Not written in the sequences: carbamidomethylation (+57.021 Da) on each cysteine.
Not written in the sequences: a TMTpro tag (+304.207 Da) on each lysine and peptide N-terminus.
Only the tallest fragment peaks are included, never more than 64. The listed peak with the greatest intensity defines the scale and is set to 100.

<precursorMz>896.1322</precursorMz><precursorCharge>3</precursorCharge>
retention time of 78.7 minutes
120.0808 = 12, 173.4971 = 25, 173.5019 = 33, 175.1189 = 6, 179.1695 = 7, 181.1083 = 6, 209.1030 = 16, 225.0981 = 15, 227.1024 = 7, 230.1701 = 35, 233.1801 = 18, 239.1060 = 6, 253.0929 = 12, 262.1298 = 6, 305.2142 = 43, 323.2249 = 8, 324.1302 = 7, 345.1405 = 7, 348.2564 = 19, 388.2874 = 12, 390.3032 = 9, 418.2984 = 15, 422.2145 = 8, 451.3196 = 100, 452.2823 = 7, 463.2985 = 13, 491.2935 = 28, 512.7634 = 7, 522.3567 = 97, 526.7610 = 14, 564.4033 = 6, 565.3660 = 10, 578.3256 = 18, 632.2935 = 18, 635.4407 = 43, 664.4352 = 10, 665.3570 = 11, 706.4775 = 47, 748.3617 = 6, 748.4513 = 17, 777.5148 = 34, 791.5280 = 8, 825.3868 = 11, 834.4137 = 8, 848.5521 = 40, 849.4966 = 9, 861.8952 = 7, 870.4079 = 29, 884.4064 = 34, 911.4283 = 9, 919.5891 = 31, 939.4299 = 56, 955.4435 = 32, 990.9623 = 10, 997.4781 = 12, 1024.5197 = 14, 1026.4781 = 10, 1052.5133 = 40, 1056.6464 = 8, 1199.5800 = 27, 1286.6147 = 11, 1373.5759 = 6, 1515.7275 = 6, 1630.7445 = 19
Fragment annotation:
451.3196: y1
522.3567: y2
635.4407: y3
706.4775: y4
777.5148: y5
848.5521: y6
919.5891: y7
1056.6464: y8
491.2935: b1
578.3256: b2
665.3570: b3
825.3868: b4
939.4299: b5
1052.5133: b6
1199.5800: b7
1286.6147: b8
1515.7275: b10
1630.7445: b11
884.4064: b12^2+
955.4435: b14^2+
990.9623: b15^2+
1026.4781: b16^2+
463.2985: a1
1024.5197: a6
181.1083: HA-CO internal
209.1030: HA internal
225.0981: DH-CO internal
253.0929: DH internal
324.1302: DHA internal
345.1405: TQD internal
120.0808: Imm-F
305.2142: intact tag
Plausible peptides:
#1 WSSCNIFSTQDHAAAAIAK, firm
Modified residues: only the fixed ones
Molecular formula: C106[13C]14H186N28[15N]4O35S
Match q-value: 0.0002
Source protein: Adenosylhomocysteinase (Ahcy, P10760)
Precursor neutral mass: 2685.375 Da
Residues the ladder does not order: T9-Q10

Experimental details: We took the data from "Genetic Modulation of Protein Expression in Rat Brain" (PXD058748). The material is from Rattus norvegicus. Experimental condition: material: whole brain. Protease used: trypsin. The instrument was Orbitrap Fusion, and the fragmentation method was HCD.